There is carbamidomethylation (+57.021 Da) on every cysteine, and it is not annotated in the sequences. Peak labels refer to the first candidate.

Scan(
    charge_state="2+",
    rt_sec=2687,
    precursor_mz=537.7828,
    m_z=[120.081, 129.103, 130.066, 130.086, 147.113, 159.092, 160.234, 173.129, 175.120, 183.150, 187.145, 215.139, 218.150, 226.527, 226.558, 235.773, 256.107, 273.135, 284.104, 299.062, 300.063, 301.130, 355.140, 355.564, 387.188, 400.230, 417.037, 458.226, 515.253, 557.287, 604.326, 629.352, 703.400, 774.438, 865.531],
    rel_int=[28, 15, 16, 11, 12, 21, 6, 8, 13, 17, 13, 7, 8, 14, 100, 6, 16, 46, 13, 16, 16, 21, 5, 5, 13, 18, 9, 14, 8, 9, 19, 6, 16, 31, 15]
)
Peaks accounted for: {"y1": 147.113, "y2": 218.150, "y6": 604.326, "y7": 703.400, "y8": 774.438, "b2": 301.130, "y1-H2O": 129.103, "y1-NH3": 130.086, "b2-NH3": 284.104, "b3-NH3": 355.140, "a2": 273.135, "internal-AVTD": 387.188, "imm(W)": 159.092}
Shortlist:
- NWAVTDAVAK	99%
Theoretical neutral mass: 1073.5506 Da; Mass error: +0.5 ppm; Intensity explained: 39%; Bonds covered: 5 of 9; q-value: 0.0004

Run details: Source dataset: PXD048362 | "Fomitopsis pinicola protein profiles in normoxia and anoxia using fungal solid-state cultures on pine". The biological source of the sample is Fomitopsis pinicola. The proteins underwent trypsin digestion. Instrument used: Orbitrap Exploris 480.